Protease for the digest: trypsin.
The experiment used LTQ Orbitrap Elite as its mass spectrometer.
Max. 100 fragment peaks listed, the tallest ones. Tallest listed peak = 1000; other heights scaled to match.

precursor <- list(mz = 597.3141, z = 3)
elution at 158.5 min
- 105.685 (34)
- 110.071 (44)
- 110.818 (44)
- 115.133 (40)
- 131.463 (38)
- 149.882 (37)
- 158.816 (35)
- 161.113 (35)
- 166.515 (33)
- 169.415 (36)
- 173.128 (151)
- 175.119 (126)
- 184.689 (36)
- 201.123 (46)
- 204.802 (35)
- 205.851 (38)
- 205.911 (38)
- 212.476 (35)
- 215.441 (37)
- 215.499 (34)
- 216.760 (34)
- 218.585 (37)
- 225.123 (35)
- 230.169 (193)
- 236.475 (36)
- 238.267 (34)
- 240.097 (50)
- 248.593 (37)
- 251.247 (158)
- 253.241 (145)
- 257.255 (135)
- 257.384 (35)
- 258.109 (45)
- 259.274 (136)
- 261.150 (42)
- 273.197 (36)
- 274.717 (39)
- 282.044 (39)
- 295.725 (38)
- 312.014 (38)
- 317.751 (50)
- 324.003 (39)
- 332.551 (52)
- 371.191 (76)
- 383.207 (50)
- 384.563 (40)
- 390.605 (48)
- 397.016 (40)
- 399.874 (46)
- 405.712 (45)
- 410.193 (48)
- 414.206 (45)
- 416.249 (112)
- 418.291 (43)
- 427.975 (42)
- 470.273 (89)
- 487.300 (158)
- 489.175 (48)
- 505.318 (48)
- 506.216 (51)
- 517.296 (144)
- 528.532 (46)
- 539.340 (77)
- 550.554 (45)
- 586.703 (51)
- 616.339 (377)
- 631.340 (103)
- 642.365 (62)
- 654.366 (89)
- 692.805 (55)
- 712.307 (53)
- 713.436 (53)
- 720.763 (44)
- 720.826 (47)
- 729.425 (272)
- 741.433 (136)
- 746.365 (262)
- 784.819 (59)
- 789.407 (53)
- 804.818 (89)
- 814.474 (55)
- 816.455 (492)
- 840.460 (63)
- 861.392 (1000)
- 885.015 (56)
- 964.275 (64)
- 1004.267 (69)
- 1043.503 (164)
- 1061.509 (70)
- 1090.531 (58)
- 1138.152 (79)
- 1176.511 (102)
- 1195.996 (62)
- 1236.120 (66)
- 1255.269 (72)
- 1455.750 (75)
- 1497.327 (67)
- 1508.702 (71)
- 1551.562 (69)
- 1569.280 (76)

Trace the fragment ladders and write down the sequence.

With a charge of 3+, the precursor at m/z 597.3141 amounts to 1788.920 Da as a neutral molecule.

y series, reading in from the C-terminus, initial value water plus a proton (19.018):
y1 175.119: +156.101 = R
y 487.300: +312.181 = unidentified residues
y 616.339: +129.039 = E
y 729.425: +113.086 = L/I
y 816.455: +87.030 = S
Last y ion to whole peptide (MH+): 973.47 = unidentified residues

b ions, from the N-terminus, starting at a proton (1.007):
b1 416.249: +415.242 = W with the terminal +229.16
b2 517.296: +101.047 = T
b3 631.340: +114.044 = N
b4 746.365: +115.025 = D
b5 861.392: +115.027 = D
b7 1061.509: +200.117 = a gap (could be L/I + S, or T + V, in either order)

Across the two ladders, b 861.392 to the complement of y 816.455: 113.09 = L/I

Result: [+229.1629]-WTNDDLSLE[gap 312.181]R, incomplete where a mass is shown. L = Leu or Ile.

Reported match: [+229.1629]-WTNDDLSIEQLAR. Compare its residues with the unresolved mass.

312.181: QLA, 312.180 by calculation
Its calculated mass is 1788.921 Da, and the precursor gives 1788.920.

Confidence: 0.99
Identified fragments: 175.119: y1, 487.300: y4, 616.339: y5, 729.425: y6, 816.455: y7, 416.249: b1, 517.296: b2, 631.340: b3, 746.365: b4, 861.392: b5, 1061.509: b7, 470.273: y4-NH3, 1043.503: b7-H2O, 173.128: int(LS-CO), 201.123: int(LS), 240.097: int(EQ-H2O), 258.109: int(EQ), 371.191: int(IEQ), 230.169: whole tag